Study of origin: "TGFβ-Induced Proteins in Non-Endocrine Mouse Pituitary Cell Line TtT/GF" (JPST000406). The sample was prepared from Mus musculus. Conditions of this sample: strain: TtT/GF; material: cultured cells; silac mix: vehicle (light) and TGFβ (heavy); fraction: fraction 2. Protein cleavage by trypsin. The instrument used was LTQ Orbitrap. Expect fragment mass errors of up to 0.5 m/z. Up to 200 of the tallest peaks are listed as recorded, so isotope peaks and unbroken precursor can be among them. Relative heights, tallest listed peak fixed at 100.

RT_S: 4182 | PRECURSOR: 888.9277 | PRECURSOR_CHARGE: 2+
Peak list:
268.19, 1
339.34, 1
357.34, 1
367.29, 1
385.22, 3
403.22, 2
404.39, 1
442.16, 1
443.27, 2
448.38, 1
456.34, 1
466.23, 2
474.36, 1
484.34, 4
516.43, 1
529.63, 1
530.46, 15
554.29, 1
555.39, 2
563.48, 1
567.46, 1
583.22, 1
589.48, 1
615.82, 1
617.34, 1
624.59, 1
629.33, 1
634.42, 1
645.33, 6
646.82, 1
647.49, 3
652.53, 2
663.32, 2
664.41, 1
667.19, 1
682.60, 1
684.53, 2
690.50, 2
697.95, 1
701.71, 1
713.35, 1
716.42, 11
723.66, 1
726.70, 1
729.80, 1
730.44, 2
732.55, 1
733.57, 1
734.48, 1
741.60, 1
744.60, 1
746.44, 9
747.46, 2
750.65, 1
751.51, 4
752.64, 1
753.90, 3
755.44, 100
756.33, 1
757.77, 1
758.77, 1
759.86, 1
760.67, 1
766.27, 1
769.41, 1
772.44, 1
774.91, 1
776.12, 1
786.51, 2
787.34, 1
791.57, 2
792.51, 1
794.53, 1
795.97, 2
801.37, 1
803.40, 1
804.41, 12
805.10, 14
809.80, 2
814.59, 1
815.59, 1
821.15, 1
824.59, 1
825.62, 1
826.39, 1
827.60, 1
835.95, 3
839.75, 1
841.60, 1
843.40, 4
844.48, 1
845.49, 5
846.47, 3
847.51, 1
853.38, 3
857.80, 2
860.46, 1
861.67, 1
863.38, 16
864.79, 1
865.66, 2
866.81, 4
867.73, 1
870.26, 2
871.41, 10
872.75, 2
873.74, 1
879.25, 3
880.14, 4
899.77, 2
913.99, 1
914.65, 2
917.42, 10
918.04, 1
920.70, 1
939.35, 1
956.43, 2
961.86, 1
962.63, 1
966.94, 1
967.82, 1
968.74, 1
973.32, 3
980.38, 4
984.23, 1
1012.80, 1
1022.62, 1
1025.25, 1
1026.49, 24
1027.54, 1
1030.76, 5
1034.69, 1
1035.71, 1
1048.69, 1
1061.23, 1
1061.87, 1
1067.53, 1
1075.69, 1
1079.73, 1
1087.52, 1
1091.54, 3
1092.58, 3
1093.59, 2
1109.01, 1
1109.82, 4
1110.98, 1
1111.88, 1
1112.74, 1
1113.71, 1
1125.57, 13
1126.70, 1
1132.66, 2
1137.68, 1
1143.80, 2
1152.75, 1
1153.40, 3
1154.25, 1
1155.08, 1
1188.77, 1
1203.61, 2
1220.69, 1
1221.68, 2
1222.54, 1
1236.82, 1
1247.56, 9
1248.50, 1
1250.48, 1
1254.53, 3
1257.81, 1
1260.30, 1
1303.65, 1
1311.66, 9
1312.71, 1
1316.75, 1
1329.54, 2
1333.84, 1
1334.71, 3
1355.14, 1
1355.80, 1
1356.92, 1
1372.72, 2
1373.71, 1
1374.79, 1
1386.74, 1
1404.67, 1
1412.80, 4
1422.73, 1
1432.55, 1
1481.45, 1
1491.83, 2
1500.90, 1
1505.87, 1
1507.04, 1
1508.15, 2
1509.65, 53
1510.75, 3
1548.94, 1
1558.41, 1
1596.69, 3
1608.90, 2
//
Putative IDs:
1) APVPTGEVYFADSFDR(+6) (high, 99%)
Modified residues: a heavy SILAC label on R16
Elemental formula: C75[13C]6H115N19O26
Calculated mass: 1775.8462 Da
Intensity explained: 57%
Cleavages seen: 14 of 15
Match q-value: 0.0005
Taxon: Mus musculus
Labelled peaks: 530.46 = y4; 645.33 = y5; 652.53 = b7; 716.42 = y6; 746.44 = y13-H2O++; 751.51 = b8; 752.64 = b8 isotope; 755.44 = y13++; 805.10 = y14++; 845.49 = y7-H2O; 853.38 = y15++; 863.38 = y7; 880.14 = precursor-H2O++; 914.65 = b9; 1026.49 = y8; 1027.54 = y8 isotope; 1125.57 = y9; 1126.70 = y9 isotope; 1132.66 = b11; 1247.56 = b12; 1248.50 = b12 isotope; 1254.53 = y10; 1311.66 = y11; 1312.71 = y11 isotope; 1334.71 = b13; 1412.80 = y12; 1491.83 = y13-H2O; 1509.65 = y13; 1510.75 = y13 isotope; 1596.69 = b15; 1608.90 = y14